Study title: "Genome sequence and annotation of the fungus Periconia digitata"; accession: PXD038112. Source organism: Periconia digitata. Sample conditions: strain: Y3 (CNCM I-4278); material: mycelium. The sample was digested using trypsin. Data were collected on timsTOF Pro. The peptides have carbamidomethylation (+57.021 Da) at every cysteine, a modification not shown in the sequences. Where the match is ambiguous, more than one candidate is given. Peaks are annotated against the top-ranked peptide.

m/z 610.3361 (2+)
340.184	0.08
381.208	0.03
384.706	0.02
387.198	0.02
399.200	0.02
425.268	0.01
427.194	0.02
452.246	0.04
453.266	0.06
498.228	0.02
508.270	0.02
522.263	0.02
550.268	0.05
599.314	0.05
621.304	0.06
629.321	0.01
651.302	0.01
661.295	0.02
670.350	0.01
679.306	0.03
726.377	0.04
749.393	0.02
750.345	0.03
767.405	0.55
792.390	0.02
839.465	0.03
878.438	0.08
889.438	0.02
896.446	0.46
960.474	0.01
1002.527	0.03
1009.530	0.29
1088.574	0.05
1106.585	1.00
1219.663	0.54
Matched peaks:
  381.208 y(3) +YAK
  452.246 y(4) +A
  599.314 y(5) +F
  670.350 y(6) +A
  767.405 y(7) +P
  896.446 y(8) +E
  1009.530 y(9) +I
  1106.585 y(10) +P
  453.266 b(4)
  839.465 b(8)
  1002.527 b(9) +Y
  878.438 y(8)-H2O
  1088.574 y(10)-H2O
  1219.663 parent
  340.184 internal PIE
  387.198 internal PAFA
  508.270 internal PIEPA
  621.304 internal PAFAYA
Top hit: IPIEPAFAYAK (prob. 0.99)
Modifications: none
Calculated monoisotopic mass: 1218.6649 Da
Mass error: -5.9 ppm
Explained intensity: 90%
Protein: FAD/NAD(P)-binding domain-containing protein (PDIGIT_LOCUS12401, A0A9W4UP32)
Position in protein: 72-82
Species: Periconia digitata
Termini: one end was not made by the enzyme
Residues the ladder does not order: A10-K11